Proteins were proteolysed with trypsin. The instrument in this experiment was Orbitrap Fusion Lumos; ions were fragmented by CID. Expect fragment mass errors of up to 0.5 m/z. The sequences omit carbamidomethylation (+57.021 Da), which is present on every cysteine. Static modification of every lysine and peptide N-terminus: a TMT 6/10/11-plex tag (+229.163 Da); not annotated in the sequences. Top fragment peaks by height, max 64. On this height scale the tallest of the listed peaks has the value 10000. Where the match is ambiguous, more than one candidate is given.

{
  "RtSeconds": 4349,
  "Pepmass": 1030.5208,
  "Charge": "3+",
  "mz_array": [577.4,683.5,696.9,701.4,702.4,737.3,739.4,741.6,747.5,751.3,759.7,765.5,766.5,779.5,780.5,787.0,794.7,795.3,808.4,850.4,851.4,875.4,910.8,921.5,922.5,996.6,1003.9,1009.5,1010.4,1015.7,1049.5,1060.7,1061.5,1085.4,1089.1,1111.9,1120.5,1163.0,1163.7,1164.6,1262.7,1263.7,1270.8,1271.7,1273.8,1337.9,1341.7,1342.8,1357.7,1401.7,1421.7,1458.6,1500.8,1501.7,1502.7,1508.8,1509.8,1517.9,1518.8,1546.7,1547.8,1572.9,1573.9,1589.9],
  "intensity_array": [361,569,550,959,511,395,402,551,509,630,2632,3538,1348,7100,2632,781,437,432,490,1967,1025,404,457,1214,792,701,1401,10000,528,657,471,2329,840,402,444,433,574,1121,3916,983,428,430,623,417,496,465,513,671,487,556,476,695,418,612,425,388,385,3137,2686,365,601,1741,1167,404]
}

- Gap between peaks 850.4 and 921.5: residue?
  Between the peaks lies a gap of 71.1, matching alanine (A), for which the residue mass is 71.0.

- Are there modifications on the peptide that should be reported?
  The answer is yes: oxidation on M1.

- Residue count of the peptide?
  Residue count: 27.

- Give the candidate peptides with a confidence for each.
  M[Oxidation]LSSTPPTPIACAPSAVNQAAPHQQNR, almost certain

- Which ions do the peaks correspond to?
  m/z 577.4: b3
m/z 747.5: b5-H2O
m/z 759.7: y14++
m/z 765.5: b5
m/z 766.5: b5 13C
m/z 779.5: y6
m/z 780.5: y6 13C
m/z 850.4: y7
m/z 851.4: y7 13C
m/z 921.5: y8
m/z 922.5: y8 13C
m/z 1015.7: y19++
m/z 1049.5: y9
m/z 1060.7: b8
m/z 1061.5: b8 13C
m/z 1163.0: y22++
m/z 1163.7: y10
m/z 1164.6: y10 13C
m/z 1262.7: y11
m/z 1270.8: b10
m/z 1271.7: b10 13C
m/z 1341.7: b11
m/z 1500.8: y14-NH3
m/z 1501.7: b12
m/z 1502.7: b12 13C
m/z 1517.9: y14
m/z 1518.8: y14 13C
m/z 1572.9: b13
m/z 1573.9: b13 13C

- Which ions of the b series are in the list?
  b3, b5, b8, b10, b11, b12 and b13.

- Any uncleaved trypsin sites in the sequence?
  No missed cleavages.

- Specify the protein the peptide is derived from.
  Nuclear receptor corepressor 1 (NCOR1, O75376), residues 2392 to 2418.

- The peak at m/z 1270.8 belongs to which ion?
  The signal at m/z 1270.8 is annotated b10: the first 10 residues (MLSSTPPTPI), charge 1+.